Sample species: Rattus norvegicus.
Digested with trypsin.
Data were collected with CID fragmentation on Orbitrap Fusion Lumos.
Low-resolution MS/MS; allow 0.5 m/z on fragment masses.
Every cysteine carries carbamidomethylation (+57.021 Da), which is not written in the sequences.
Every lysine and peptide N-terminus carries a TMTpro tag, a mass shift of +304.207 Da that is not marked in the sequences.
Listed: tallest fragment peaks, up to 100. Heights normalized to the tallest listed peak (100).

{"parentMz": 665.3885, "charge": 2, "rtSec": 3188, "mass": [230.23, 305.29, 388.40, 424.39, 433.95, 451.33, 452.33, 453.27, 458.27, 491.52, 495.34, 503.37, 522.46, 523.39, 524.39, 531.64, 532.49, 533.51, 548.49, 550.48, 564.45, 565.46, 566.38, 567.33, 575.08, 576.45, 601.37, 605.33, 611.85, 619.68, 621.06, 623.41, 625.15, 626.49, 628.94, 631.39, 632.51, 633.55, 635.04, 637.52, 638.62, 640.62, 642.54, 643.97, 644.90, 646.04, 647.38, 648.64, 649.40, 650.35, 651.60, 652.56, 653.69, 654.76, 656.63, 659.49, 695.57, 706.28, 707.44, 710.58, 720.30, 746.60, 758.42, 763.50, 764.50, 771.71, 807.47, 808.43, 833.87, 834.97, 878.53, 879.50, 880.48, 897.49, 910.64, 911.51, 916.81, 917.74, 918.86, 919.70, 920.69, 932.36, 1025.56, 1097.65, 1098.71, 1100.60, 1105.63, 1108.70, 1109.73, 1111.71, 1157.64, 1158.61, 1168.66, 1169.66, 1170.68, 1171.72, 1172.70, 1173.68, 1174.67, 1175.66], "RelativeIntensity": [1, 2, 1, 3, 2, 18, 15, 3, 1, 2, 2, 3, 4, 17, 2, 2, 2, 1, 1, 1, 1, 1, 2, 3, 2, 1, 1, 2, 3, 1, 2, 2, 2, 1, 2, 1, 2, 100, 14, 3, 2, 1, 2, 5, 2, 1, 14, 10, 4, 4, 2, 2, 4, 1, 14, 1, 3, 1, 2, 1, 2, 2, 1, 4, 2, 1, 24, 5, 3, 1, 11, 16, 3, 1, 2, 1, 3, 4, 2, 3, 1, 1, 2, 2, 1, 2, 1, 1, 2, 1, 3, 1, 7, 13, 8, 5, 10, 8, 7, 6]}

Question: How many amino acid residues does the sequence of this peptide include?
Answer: 7 residues.

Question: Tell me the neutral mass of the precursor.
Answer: The calculation (m/z − 1.00728) × 2 returns 1328.762 Da.

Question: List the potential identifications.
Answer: M[Oxidation]DGALAK
P(correct): 98%

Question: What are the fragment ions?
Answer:
* 451.33 = y1
* 522.46 = y2
* 763.50 = y5
* 878.53 = y6
* 567.33 = b2
* 808.43 = b5
* 879.50 = b6
* 424.39 = a1
* 656.63 = precursor-H2O++
* 764.50 = y5 isotope
* 880.48 = b6 isotope

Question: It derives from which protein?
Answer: RCG60691 (rCG_60691, A6JJM0), residues 1 to 7.

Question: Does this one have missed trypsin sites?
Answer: Zero missed sites.